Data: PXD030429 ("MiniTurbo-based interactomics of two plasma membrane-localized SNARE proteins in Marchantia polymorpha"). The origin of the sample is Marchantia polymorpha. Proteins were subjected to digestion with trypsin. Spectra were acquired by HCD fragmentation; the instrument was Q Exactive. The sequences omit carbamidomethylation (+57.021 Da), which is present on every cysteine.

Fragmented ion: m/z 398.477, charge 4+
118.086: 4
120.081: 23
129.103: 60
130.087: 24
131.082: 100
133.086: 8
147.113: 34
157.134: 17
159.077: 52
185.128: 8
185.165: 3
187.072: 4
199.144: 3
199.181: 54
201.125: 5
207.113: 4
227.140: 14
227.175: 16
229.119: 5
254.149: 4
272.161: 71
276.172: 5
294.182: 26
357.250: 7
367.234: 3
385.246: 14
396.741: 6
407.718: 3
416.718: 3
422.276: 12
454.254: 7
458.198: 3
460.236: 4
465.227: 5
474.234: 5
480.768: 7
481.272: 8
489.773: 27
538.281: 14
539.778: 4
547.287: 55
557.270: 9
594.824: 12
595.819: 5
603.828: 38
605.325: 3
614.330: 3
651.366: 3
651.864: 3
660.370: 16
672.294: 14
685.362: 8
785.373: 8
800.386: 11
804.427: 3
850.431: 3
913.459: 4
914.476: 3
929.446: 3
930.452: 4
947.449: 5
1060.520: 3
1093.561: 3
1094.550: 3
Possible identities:
1. SALLLDADRVDKFK, near certain
PTMs: none | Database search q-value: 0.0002 | Taxon: Marchantia polymorpha | Precursor neutral mass: 1589.879 Da | Order not shown by the fragments: S1-A2, R9-D11
What each peak is: 131.08 = a2; 272.16 = b3; 129.10 = y1-H2O; 547.29 = y9^2; 199.18 = int LL-CO; 159.08 = b2; 603.83 = y10^2; 147.11 = y1; 489.77 = y8^2; 294.18 = y2; 130.09 = y1-NH3; 120.08 = imm F; 157.13 = int AL-CO; 227.18 = int LL; 660.37 = y11^2; 538.28 = y9-H2O^2; 385.25 = b4; 422.28 = y3; 594.82 = y10-H2O^2; 185.13 = int AL; 481.27 = y8-H2O^2+i; 454.25 = y7^2; 357.25 = a4; 480.77 = y8-H2O^2; 396.74 = y6^2; 229.12 = int LD; 276.17 = y2-H2O; 201.13 = int LD-CO; 254.15 = b3-H2O; 187.07 = int DA; 367.23 = b4-H2O; 651.86 = y11-H2O^2+i; 458.20 = int DADR; 1093.56 = y9; 651.37 = y11-H2O^2